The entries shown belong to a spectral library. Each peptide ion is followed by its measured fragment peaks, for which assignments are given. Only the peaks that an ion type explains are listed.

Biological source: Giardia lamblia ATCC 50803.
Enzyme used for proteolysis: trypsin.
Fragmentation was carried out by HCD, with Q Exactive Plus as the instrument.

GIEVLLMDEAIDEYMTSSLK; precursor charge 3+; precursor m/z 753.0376
<pre>
171.113 (447) <b2>,
201.088 (98) <EA internal>,
217.081 (100) <DE-CO internal>,
229.119 (144) <EV internal>,
245.076 (208) <DE internal>,
300.155 (512) <b3>,
316.114 (134) <DEA internal>,
399.225 (162) <b4>,
434.261 (149) <y4>,
512.310 (235) <b5>,
535.307 (147) <y5>,
666.351 (475) <y6>,
829.415 (631) <y7>,
1073.480 (1000) <y9>,
1186.562 (174) <y10>
</pre>
Reliability: high

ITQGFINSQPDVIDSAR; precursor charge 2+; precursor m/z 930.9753
<pre>
175.119 (148) <y1>,
186.088 (79) <QG internal>,
187.144 (83) <a2>,
197.129 (93) <b2-H2O>,
212.103 (70) <TQ-H2O internal>,
213.087 (63) <PD internal>,
215.139 (92) <b2>,
228.134 (37) <IN internal>,
230.113 (87) <TQ internal>,
246.156 (36) <y2>,
287.136 (40) <TQG internal>,
315.167 (33) <INS internal>,
318.180 (96) <GFI internal>,
325.188 (130) <b3-H2O>,
333.155 (98) <QGF internal>,
333.188 (271) <y3>,
400.218 (136) <b4>,
434.203 (119) <TQGF internal>,
448.215 (140) <y4>,
519.292 (102) <a5>,
529.277 (89) <b5-H2O>,
547.290 (179) <b5>,
561.301 (170) <y5>,
642.361 (68) <b6-H2O>,
660.371 (273) <b6>,
775.392 (40) <y7>,
814.901 (119) <y15-H2O(2+)>,
844.424 (35) <b8-NH3>,
872.446 (1000) <y8>,
983.485 (39) <y9-NH3>,
1000.510 (141) <y9>,
1087.534 (376) <y10>,
1183.576 (34) <b11-H2O>,
1201.582 (723) <b11>,
1297.644 (40) <y12-NH3>,
1314.665 (458) <y12>,
1461.725 (103) <y13>,
1518.749 (263) <y14>
</pre>
Reliability: high

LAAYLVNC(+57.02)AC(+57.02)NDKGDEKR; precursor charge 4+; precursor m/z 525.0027
<pre>
157.134 (578) <a2>,
175.119 (559) <y1>,
185.129 (678) <b2>,
256.165 (341) <b3>,
303.213 (398) <y2>,
306.144 (319) <AAY internal>,
348.191 (245) <AYL internal>,
391.235 (283) <a4>,
419.228 (312) <b4>,
432.257 (229) <y3>,
532.316 (218) <b5>,
561.251 (357) <y9(2+)>,
596.772 (466) <y10(2+)>,
604.304 (319) <y5>,
676.789 (513) <y11(2+)>,
725.295 (478) <y12-NH3(2+)>,
732.400 (264) <y6>,
733.809 (1000) <y12(2+)>,
774.830 (285) <y13-NH3(2+)>,
783.341 (968) <y13(2+)>,
839.886 (234) <y14(2+)>,
961.463 (178) <y8>,
1121.500 (177) <y9>
</pre>
Reliability: high

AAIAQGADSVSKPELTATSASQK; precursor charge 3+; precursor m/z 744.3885
<pre>
173.093 (213) <y3-NH3(2+)>,
185.129 (218) <AI internal>,
186.088 (175) <QG internal>,
187.108 (112) <SV internal>,
200.102 (177) <AQ internal>,
216.134 (197) <SK internal>,
256.166 (866) <b3>,
327.202 (255) <b4>,
362.203 (104) <y3>,
455.263 (109) <b5>,
520.274 (131) <y5>,
566.796 (113) <y11(2+)>,
621.323 (136) <y6>,
692.362 (189) <y7>,
767.417 (157) <y15(2+)>,
793.409 (198) <y8>,
824.923 (273) <y16(2+)>,
860.451 (191) <y17(2+)>,
880.441 (120) <y18-NH3(2+)>,
888.954 (850) <y18(2+)>,
943.974 (144) <y19-H2O(2+)>,
944.479 (499) <y19-NH3(2+)>,
952.979 (316) <y19(2+)>,
971.487 (161) <b11>,
988.503 (779) <y20(2+)>,
1045.043 (146) <y21(2+)>,
1132.587 (1000) <y11>,
1260.686 (109) <y12>,
1347.711 (200) <y13>
</pre>
Reliability: high

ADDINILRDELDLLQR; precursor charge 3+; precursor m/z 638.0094
<pre>
159.077 (216) <a2>,
175.119 (158) <y1>,
187.071 (334) <b2>,
302.098 (519) <b3>,
303.176 (80) <y2>,
416.262 (125) <y3>,
529.345 (392) <y4>,
579.318 (181) <y9(2+)>,
635.861 (460) <y10(2+)>,
644.370 (203) <y5>,
749.423 (1000) <y12(2+)>,
757.455 (112) <y6>,
805.966 (375) <y13(2+)>,
863.478 (679) <y14(2+)>,
920.993 (298) <y15(2+)>,
1001.531 (79) <y8>,
1155.557 (77) <b10>
</pre>
Reliability: high